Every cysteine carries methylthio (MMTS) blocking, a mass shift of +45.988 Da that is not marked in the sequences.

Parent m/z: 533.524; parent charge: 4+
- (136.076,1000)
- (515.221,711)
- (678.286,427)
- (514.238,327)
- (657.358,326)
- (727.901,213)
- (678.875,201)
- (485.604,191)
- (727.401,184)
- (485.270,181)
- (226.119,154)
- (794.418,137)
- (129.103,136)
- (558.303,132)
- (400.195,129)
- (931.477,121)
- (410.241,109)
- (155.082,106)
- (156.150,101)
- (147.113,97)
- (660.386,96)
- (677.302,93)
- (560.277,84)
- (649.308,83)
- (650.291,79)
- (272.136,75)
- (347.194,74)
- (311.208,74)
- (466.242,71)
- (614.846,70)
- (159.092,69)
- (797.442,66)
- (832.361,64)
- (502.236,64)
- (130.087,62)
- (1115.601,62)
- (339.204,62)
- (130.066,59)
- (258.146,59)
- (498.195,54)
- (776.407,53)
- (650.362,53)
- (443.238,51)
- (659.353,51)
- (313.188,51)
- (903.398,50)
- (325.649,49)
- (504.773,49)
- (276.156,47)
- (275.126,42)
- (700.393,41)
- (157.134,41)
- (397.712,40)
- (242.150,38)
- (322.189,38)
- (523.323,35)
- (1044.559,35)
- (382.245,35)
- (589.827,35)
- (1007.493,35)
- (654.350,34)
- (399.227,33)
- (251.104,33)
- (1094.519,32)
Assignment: RDQN(+0.98)YPGAIAIHHPNVAEK (95%)
Modifications: deamidation on N4 | Formula: C93H143N29O29 | Calculated monoisotopic mass: 2130.0607 Da | Bond coverage: 15 of 18 | Source protein: Protease 1 (P15636) | Position in protein: 342-360 | Taxon: Achromobacter lyticus | Observed mass: 2130.067 Da | Stretches of unproven order: R1-D2, P14-V16
Interpreted peaks: y1 147.113, y2 276.156, y3 347.194, y6 657.358, y7 794.418, y7++ 397.712, y8 931.477, y8++ 466.242, y9 1044.559, y10 1115.601, y10++ 558.303, y11++ 614.846, y12++ 650.362, y13++ 678.875, y14++ 727.401, y14+++ 485.270, b2 272.136, b3 400.195, b4 515.221, b5 678.286, b7 832.361, b8 903.398, y1-H2O 129.103, y1-NH3 130.087, y2-H2O 258.146, y7-H2O 776.407, b4-NH3 498.195, a5 650.291, int PG 155.082, int PGA 226.119, int GAI 242.150, int HH 275.126, int GAIA 313.188, int AIH 322.189, int PGAI 339.204, int PGAIA 410.241, int PGAIAI 523.323, imm. Y 136.076, y14+++ iso1 485.604, y14++ iso1 727.901

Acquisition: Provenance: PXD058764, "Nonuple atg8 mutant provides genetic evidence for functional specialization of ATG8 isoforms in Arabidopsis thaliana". The biological source of the sample is Arabidopsis thaliana. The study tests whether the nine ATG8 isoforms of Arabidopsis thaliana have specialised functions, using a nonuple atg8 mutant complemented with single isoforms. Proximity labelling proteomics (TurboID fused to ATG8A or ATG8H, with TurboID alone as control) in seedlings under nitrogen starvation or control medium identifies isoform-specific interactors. The sample: strain: Col-0; material: seedlings, 7-day-old; extract: streptavidin pull-down of biotinylated proteins, on-bead trypsin digest. Protein cleavage by trypsin. The fragmentation method was HCD, and the measurements were made on Orbitrap Exploris 480.